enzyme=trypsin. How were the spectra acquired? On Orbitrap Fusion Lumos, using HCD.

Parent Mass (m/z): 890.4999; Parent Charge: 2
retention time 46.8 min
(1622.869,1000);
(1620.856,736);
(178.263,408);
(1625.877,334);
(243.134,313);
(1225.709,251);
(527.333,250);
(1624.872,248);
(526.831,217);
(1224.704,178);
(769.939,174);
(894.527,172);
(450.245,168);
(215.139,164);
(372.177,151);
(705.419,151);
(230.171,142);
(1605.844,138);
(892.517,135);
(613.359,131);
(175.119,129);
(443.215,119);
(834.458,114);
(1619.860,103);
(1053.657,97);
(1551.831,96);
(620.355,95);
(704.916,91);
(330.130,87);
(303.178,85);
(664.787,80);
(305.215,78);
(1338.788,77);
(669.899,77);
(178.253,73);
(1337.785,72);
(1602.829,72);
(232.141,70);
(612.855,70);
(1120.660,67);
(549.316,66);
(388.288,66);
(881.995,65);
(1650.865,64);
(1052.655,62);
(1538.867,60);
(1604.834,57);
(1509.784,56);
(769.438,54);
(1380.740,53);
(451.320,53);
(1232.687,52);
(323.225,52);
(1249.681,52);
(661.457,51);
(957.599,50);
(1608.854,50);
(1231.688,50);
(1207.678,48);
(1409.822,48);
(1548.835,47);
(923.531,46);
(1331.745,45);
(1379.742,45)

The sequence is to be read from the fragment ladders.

With m/z 890.4999 and charge 2+, the precursor has a neutral mass of 1778.985 Da.

The y series goes from the C-terminus, and its starting value is water plus a proton (19.018):
y1 175.119: +156.101 = R
y2 232.141: +57.022 = G
y3 303.178: +71.037 = A
y4 450.245: +147.067 = F
y5 549.316: +99.071 = V
y6 620.355: +71.039 = A
y7 1052.655: +432.300 = K(+304.21)
y9 1224.704: +172.049 = possibly D + G (order not shown)
y10 1337.785: +113.081 = L/I
MH+ minus the last y ion: 442.21 = residues not identified by this step

With a proton (1.007) as the starting point, the b ladder from the N-terminus reads:
b2 243.134: +242.127 = possibly E + L/I (order not shown)
b3 372.177: +129.043 = E
b4 443.215: +71.038 = A
b? 1231.688: +788.473 = residues not identified by this step

These steps get as far as [gap 242.127]EAL[gap 172.049]K(+304.21)AVFAGR, leaving the gaps open. L stands for leucine or isoleucine, which have the same mass.

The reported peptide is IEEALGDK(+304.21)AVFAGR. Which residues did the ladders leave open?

242.127: IE, 242.127 by calculation
172.049: GD, 172.048 by calculation
Total: 1778.985 Da calculated, 1778.985 Da from the precursor.

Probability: 0.99
Fragment assignments:
175.119,y1+
215.139,a2+
232.141,y2+
243.134,b2+
303.178,y3+
305.215,cleaved tag
330.130,internal EEA
372.177,b3+
443.215,b4+
450.245,y4+
526.831,y7++
527.333,y7++ 13C
549.316,y5+
612.855,y9++
620.355,y6+
704.916,y11++
705.419,y11++ 13C
769.438,y12++
881.995,parent-NH3++
1052.655,y7+
1207.678,y9-NH3+
1224.704,y9+
1225.709,y9+ 13C
1231.688,b9+
1232.687,b9+ 13C
1337.785,y10+
1338.788,y10+ 13C